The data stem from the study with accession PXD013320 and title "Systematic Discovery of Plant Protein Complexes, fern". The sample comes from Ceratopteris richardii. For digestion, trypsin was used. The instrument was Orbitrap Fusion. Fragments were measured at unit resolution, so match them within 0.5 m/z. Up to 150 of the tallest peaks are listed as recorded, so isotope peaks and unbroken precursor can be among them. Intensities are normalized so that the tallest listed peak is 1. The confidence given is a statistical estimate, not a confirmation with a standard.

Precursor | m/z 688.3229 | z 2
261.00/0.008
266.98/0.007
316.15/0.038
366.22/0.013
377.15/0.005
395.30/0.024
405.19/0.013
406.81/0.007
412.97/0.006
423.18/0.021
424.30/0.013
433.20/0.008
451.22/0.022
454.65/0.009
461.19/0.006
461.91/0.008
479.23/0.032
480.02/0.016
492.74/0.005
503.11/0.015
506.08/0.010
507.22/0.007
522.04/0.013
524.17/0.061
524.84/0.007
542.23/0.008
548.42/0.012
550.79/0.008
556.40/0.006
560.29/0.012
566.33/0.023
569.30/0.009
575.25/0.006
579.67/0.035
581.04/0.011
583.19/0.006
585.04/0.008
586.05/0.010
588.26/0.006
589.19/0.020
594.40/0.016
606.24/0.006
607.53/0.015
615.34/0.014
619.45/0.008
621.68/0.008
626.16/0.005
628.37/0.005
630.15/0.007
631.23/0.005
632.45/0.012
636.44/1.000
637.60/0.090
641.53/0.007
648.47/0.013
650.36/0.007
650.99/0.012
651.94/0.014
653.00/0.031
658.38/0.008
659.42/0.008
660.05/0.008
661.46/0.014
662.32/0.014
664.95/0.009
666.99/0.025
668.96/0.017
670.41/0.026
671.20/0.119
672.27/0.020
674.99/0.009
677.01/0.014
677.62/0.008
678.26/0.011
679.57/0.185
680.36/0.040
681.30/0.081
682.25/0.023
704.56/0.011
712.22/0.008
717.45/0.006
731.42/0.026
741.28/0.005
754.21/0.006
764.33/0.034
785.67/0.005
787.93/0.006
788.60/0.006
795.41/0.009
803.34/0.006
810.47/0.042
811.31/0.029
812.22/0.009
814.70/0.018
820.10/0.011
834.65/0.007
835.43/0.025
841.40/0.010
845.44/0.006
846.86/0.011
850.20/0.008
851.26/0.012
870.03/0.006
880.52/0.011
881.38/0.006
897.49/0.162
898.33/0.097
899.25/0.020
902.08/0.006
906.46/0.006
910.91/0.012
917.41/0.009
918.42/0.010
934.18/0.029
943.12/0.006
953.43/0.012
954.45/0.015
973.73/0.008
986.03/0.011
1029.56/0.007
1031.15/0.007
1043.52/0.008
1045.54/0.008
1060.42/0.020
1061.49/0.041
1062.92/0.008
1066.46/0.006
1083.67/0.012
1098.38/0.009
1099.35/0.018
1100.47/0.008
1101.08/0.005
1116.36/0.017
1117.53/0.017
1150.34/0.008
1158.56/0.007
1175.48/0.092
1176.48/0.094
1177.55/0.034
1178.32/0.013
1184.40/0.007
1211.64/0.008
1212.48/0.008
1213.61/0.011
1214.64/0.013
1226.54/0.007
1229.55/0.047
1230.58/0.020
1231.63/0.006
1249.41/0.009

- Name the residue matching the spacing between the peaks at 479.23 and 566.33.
  The match is serine (S): gap 87.10, residue mass 87.03.

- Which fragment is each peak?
  m/z 423.18: y3 +YIK
m/z 681.30: y6 +SNG
m/z 810.47: y7 +E
m/z 897.49: y8 +S
m/z 1060.42: y9 +Y
m/z 1175.48: y10 +D
m/z 316.15: b3 +SLD
m/z 479.23: b4 +Y
m/z 566.33: b5 +S
m/z 1229.55: b11
m/z 764.33: b7-H2O
m/z 451.22: a4
m/z 679.57: p-H2O++
m/z 682.25: y6 13C
m/z 898.33: y8 13C
m/z 1230.58: b11 13C

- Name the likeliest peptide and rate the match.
    SLDYSESNGYIK (confident)

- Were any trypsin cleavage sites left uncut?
  It has none.

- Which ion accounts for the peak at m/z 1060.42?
  The m/z 1060.42 peak is y9, meaning the last 9 residues (YSESNGYIK), charge 1+.